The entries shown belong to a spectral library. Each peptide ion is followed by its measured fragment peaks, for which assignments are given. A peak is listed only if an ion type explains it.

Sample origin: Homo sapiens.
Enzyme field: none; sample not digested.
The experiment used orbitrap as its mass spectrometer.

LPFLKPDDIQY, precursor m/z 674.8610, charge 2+
120.081 100 immonium F
136.076 77 immonium Y
182.081 39 y_1
183.149 35 a_2
211.144 34 b_2
292.130 48 y_2-18
293.114 34 y_2-17
310.139 7 y_2
328.114 40 internal PDD
358.213 54 b_3
441.198 25 internal PDDI
443.302 13 a_4
456.209 9 internal KPDD
471.297 15 b_4
486.307 15 internal PFLK
569.257 13 internal PDDIQ
599.392 15 b_5
733.306 7 y_6-17
750.331 8 y_6
878.422 8 y_7
898.503 43 a_8
908.487 7 b_8-18
926.499 57 b_8
1011.589 9 a_9
1039.588 11 b_9
1138.581 4 y_9
Est. probability: 0.99

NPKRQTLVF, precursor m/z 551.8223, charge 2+
112.087 3 immonium R-17
120.081 47 immonium F
166.086 25 y_1
184.108 6 a_2
195.076 8 b_2-17
212.103 4 b_2
265.155 16 y_2
354.202 5 b_6-18(2+)
354.693 10 b_6-17(2+)
363.206 10 b_6(2+)
410.743 6 b_7-18(2+)
411.236 9 b_7-17(2+)
419.748 15 b_7(2+)
469.285 5 b_8(2+)
494.803 4 y_8(2+)
697.411 8 a_6
707.391 5 b_6-18
708.380 9 b_6-17
724.447 55 internal PKRQTL
725.404 11 b_6
763.446 9 y_6
810.496 100 a_7
821.465 15 b_7-17
838.491 36 b_7
891.542 12 y_7
909.563 51 a_8
937.559 10 b_8
988.595 9 y_8
Est. probability: 0.99